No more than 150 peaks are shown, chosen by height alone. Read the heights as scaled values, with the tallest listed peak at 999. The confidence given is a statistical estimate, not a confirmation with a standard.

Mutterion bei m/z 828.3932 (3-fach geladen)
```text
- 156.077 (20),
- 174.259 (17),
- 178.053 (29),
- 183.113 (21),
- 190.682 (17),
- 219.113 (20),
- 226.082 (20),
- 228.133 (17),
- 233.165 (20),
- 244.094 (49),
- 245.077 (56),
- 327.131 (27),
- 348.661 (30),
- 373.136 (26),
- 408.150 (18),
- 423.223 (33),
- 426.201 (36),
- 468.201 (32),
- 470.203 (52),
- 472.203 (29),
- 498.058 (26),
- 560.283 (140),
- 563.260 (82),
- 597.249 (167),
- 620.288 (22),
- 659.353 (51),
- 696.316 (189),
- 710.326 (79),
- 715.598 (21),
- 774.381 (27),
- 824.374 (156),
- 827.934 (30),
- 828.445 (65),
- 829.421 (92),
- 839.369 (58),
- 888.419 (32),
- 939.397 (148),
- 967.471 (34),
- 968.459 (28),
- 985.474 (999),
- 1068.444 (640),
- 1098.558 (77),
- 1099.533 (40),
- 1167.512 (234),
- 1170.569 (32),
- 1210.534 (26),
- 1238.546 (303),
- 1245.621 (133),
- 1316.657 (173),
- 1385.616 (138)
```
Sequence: HAC(cam)VEVQDEVAFIPNDVHFEK - firm
Matched intensity: 88%
Taxon: Mus musculus
Precursor neutral mass: 2482.158 Da
Peak assignments:
- 985.47: y8
- 1068.44: b9
- 1238.55: b11
- 1167.51: b10
- 696.32: b6
- 1316.66: y11
- 597.25: b5
- 824.37: b7
- 939.40: b8
- 560.28: y4
- 1385.62: b12
- 1245.62: y10
- 563.26: internal-PNDVH
- 710.33: internal-PNDVHF
- 1098.56: y9
- 245.08: internal-DE
- 470.20: b8++
- 659.35: y5
- 244.09: internal-QD
- 426.20: internal-PNDV
- 967.47: y8-H2O
- 423.22: y3
- 888.42: y7
- 468.20: b4
- 348.66: b6++
- 472.20: internal-EVQD
- 968.46: y8-NH3
- 327.13: internal-PND
- 774.38: y6
- 373.14: internal-QDE
- 219.11: internal-AF
- 228.13: internal-VQ

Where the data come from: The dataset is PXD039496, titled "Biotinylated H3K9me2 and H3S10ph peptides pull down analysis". Species of origin: Mus musculus. Recorded for this sample: strain: EGFP-SSC cell line; material: spermatogonial stem cell lysate; treatment: H3S10ph peptide bait; time: 48 h differentiation co-culture; extract: biotin-streptavidin peptide pull-down, on-bead digest. The peptides result from digestion with trypsin. Instrument: Orbitrap Fusion Lumos. Multiply charged fragments may be listed at their singly charged m/z, since the data were charge-deconvoluted.